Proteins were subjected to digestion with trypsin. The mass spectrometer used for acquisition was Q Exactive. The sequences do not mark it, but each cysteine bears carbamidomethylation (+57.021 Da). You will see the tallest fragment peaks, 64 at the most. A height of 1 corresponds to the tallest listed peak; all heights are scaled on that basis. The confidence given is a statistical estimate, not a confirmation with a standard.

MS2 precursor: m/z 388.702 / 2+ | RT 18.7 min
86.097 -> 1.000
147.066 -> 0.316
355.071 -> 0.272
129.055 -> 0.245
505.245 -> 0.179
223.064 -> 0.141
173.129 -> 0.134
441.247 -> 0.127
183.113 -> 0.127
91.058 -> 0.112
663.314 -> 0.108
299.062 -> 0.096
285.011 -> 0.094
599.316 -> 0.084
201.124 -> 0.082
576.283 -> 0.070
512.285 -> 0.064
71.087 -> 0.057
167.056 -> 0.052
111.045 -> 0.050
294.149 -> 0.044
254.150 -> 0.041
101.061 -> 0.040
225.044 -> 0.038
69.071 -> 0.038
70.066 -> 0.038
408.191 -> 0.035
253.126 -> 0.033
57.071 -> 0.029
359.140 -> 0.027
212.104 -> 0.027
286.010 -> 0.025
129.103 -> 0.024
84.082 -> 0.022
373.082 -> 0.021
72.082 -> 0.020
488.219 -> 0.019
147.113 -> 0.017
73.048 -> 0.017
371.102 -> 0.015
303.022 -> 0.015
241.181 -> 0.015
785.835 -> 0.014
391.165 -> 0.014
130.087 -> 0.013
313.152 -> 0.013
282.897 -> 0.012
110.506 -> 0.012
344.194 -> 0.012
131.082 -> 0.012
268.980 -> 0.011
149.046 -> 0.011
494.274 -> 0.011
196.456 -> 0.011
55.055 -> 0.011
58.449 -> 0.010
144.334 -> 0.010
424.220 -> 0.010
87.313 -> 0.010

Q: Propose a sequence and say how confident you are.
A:
1) ISAPNM(+15.99)K [very high]

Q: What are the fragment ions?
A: 70.066 P immonium, 84.082 K-NH3 immonium, 86.097 L/I immonium, 129.103 y(1)-H2O, 130.087 y(1)-NH3, 147.113 y(1), 173.129 a(2), 183.113 b(2)-H2O, 201.124 b(2), 212.104 internal-PN, 253.126 y(4)++, 254.150 b(3)-H2O, 294.149 y(2), 344.194 y(3)-CH4SO, 359.140 internal-PNM(+15.99), 391.165 y(3)-NH3, 408.191 y(3), 441.247 y(4)-CH4SO, 488.219 y(4)-NH3, 505.245 y(4), 512.285 y(5)-CH4SO, 576.283 y(5), 599.316 y(6)-CH4SO, 663.314 y(6)

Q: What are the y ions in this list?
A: y1, y2, y3, y4, y5 and y6.

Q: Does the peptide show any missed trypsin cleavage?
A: Count: 0.

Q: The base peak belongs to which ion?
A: Identity of m/z 86.097: L/I immonium - the immonium ion of leucine or isoleucine.